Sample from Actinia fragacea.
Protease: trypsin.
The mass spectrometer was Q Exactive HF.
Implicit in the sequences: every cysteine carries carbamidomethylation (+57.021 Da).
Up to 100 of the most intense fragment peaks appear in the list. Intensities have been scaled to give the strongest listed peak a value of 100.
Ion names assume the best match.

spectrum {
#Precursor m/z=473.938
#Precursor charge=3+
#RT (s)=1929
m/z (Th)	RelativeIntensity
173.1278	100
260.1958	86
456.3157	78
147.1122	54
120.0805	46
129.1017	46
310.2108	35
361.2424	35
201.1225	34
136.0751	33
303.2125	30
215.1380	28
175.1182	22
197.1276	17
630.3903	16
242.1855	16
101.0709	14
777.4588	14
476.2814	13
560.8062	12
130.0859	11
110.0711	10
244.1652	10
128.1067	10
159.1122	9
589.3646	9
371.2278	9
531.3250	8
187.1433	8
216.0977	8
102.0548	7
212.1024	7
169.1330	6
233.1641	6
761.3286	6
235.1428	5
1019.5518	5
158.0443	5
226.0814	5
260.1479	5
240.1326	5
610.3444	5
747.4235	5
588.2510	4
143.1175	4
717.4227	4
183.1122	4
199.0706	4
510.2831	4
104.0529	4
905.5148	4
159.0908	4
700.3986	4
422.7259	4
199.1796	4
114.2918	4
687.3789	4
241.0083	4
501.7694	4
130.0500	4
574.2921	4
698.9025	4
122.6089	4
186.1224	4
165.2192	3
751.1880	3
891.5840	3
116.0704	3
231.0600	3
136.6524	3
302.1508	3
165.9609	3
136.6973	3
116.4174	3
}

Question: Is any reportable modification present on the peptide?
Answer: None to report.

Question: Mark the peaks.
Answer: 175.12 is y1, 303.21 is y2, 531.33 is y4, 630.39 is y5, 777.46 is y6, 905.51 is y7, 1019.55 is y8, 510.28 is y8^2+, 560.81 is y9^2+, 610.34 is y10^2+, 201.12 is b2, 501.77 is y8-NH3^2+, 183.11 is b2-H2O, 173.13 is a2, 101.07 is imm(Q), 120.08 is imm(F)

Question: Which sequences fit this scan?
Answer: TVVTNQFVLDKR [99%]